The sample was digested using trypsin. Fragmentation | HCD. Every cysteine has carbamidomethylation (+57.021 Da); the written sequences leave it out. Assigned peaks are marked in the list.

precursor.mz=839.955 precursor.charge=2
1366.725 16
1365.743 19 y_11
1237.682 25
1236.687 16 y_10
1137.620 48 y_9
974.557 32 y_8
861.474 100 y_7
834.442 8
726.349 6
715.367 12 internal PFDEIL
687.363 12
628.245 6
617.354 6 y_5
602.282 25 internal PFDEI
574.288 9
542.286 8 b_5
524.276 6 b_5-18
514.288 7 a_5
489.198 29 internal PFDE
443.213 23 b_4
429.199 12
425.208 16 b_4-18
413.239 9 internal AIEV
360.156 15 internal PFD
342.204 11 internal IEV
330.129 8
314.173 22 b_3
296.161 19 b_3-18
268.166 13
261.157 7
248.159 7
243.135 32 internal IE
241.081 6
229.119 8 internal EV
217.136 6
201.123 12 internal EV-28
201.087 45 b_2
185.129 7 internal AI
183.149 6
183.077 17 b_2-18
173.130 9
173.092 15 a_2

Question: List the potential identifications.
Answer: EAIEVYLPFDEILK [almost certain, 99%]

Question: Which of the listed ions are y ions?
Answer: y5, y7, y8, y9, y10 and y11.

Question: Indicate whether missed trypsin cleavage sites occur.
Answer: The peptide contains none.

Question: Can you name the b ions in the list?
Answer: b2, b3, b4 and b5.

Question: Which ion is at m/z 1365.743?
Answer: m/z: 1365.743 | Ion: y_11 | Description: the last 11 residues (EVYLPFDEILK), charge 1+